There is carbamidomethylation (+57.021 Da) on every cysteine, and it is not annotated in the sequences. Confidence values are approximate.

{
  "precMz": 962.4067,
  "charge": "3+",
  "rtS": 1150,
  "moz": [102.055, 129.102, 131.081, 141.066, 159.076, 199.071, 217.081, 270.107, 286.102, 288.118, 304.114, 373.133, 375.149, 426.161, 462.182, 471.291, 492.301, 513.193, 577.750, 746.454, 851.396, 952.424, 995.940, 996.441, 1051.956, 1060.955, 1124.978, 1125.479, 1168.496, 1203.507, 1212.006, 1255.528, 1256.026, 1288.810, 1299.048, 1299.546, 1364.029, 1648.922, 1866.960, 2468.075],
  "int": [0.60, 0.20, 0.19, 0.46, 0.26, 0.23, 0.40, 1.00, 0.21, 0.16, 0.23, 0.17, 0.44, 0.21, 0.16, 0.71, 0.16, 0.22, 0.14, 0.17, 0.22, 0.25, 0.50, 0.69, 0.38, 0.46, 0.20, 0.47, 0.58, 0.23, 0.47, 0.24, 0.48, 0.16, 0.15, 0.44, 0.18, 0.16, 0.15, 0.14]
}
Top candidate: ASESSSSEESSDDDDEEDQKKQPVQK as its M+1 isotope 90%
Modifications: none; Share of listed intensity explained: 85%; From protein: Nucleolar and coiled-body phosphoprotein 1 (NOLC1, Q14978); Residues: 123-148; Precursor neutral mass: 2884.198 Da (M+1 peak); Order not shown by the fragments: A1-S2, S11-D12, D13-D18, Q19-Q22, P23-K26
Explained peaks:
- 102.055: imm(E)
- 129.102: y1-18
- 131.081: a2
- 141.066: b2-18
- 159.076: b2
- 199.071: internal-SE-18
- 217.081: internal-SE
- 270.107: b3-18
- 286.102: internal-SES-18
- 288.118: b3
- 304.114: internal-SES
- 373.133: internal-EDQ
- 375.149: b4
- 462.182: b5
- 471.291: y4
- 492.301: y8^2
- 851.396: y14^2
- 952.424: y16^2
- 995.940: y17^2
- 996.441: y17^2+i
- 1051.956: y18-17^2
- 1124.978: y19^2
- 1125.479: y19^2+i
- 1168.496: y20^2
- 1203.507: y21-17^2
- 1212.006: y21^2
- 1255.528: y22^2
- 1256.026: y22^2+i
- 1299.048: y23^2
- 1299.546: y23^2+i

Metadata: Sample source (organism): Homo sapiens. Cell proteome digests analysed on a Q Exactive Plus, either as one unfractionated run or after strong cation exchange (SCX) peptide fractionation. Proteolysis: trypsin. Fragmentation = HCD.